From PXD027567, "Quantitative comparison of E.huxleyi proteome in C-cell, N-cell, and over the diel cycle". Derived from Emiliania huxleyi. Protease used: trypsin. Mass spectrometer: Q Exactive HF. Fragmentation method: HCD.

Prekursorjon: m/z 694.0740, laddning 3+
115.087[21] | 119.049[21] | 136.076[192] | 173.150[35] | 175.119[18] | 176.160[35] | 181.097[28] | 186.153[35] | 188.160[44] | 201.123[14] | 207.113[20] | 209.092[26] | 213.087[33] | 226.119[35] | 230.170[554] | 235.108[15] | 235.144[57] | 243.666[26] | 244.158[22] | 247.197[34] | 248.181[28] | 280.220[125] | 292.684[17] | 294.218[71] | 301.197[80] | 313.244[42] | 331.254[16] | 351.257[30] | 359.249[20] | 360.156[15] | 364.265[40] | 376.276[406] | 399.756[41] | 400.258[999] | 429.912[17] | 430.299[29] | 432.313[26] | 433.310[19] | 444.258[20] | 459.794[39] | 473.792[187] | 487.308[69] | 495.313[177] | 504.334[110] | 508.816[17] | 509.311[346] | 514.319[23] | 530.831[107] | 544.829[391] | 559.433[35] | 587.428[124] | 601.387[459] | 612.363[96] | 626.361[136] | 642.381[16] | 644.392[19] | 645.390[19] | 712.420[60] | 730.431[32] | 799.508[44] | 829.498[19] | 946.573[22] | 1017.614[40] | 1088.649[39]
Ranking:
1. (+229.16)-K(+229.16)PDFAAYVEPQK(+229.16) | firm, 99%
Precursor mass error: +1.4 ppm; Share of listed intensity explained: 77%; Bonds covered: 10 of 11; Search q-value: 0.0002; Order not fixed by the main ion series: P2-D3
Interpreted peaks: immonium Y = 136.076, internal AY-CO = 207.113, internal PD = 213.087, internal PQ = 226.119, whole tag = 230.170, internal AY = 235.108, y2-NH3++ = 244.158, y3-NH3++ = 292.684, b1++ = 294.218, y3++ = 301.197, y1-NH3 = 359.249, internal PDF = 360.156, y1 = 376.276, b3++ = 400.258, b4++ = 473.792, y2-NH3 = 487.308, y2 = 504.334, b5++ = 509.311, b6++ = 544.829, a1 = 559.433, b1 = 587.428, y3 = 601.387, b7++ = 626.361, y4-H2O = 712.420, y4 = 730.431, b3 = 799.508, y5 = 829.498, b4 = 946.573, b5 = 1017.614, b6 = 1088.649